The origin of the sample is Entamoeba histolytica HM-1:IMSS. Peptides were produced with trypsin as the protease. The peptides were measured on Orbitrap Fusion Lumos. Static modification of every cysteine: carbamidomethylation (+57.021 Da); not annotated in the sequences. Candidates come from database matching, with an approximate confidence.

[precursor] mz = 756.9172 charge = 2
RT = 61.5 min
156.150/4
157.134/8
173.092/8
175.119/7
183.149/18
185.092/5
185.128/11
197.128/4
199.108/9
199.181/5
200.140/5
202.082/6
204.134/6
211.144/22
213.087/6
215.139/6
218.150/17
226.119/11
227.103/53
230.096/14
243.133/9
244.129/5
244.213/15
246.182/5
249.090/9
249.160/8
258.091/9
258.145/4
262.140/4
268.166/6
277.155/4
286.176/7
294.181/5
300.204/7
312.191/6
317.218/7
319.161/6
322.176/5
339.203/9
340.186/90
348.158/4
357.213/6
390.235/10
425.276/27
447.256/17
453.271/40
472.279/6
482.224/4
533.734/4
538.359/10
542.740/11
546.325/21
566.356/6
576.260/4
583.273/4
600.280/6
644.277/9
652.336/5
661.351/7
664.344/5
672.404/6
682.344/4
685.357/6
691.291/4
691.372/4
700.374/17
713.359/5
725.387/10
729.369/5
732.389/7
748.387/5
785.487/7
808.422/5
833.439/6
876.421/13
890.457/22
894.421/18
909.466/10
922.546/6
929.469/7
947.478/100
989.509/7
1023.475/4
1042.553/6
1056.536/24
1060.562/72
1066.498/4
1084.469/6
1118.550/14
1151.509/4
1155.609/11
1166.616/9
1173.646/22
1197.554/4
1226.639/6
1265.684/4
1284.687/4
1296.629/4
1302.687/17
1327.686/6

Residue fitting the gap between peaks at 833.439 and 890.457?
That is a gap of 57.018, so it matches glycine (G) (residue mass 57.021).

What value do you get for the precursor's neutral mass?
Neutral mass = 2 × (m/z − 1.00728) = 1511.820 Da.

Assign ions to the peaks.
246.18 [y2] | 390.24 [y4] | 447.26 [y5] | 546.33 [y6] | 661.35 [y7] | 732.39 [y8] | 833.44 [y9] | 890.46 [y10] | 947.48 [y11] | 1060.56 [y12] | 1173.65 [y13] | 1302.69 [y14] | 700.37 [y15 2+] | 211.14 [b2] | 340.19 [b3] | 453.27 [b4] | 566.36 [b5] | 929.47 [y11-H2O] | 1042.55 [y12-H2O] | 1284.69 [y14-H2O] | 691.37 [y15-H2O 2+] | 322.18 [b3-H2O] | 183.15 [a2] | 312.19 [a3] | 425.28 [a4] | 538.36 [a5] | 173.09 [int. TA] | 199.11 [int. PE-CO] | 202.08 [int. GGS] | 215.14 [int. EI-CO] | 226.12 [int. GSV-H2O] | 227.10 [int. PE] | 243.13 [int. EI] | 244.13 [int. GSV]

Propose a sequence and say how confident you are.
LPEIIGGTADVGGSVK 99%

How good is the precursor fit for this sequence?
Error in ppm: +0.2 (calculated m/z 756.9170).

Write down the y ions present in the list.
y2, y4, y5, y6, y7, y8, y9, y10, y11, y12, y13, y14 and y15.

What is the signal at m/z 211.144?
The ion b2 accounts for m/z 211.144: the first 2 residues (LP), charge 1+.